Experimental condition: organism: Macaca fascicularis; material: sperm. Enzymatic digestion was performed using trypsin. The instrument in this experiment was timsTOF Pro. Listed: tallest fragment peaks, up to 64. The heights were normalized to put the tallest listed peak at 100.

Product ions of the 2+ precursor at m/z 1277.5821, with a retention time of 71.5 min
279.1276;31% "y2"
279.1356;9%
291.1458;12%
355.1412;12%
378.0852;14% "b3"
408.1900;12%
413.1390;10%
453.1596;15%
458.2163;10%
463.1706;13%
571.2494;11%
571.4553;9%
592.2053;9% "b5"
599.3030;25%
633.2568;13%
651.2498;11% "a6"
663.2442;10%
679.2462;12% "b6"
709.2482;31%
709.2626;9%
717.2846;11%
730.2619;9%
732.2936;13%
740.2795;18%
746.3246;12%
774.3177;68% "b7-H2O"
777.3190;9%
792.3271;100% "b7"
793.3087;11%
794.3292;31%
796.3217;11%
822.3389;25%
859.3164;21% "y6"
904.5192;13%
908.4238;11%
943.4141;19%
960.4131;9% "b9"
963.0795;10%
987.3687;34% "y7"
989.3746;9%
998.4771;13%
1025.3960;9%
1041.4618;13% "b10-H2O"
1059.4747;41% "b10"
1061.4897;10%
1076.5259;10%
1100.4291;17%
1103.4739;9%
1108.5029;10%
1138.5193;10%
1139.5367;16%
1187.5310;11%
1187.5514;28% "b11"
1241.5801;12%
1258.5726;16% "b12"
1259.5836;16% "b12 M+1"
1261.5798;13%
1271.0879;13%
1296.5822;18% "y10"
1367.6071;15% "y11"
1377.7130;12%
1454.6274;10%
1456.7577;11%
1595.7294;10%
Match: C[Carbamidomethyl]C[Carbamidomethyl]GLTSLPAVQAPVIQEC[Carbamidomethyl]YQPY
Assignment confidence: 0.90
Mods: carbamidomethylation on C1, carbamidomethylation on C2 and carbamidomethylation on C18 | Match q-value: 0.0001 | Precursor neutral mass: 2553.150 Da | Order not fixed by the main ion series: C1-G3, L4-T5, P8-A9, P13-I15, E17-Q20, P21-Y22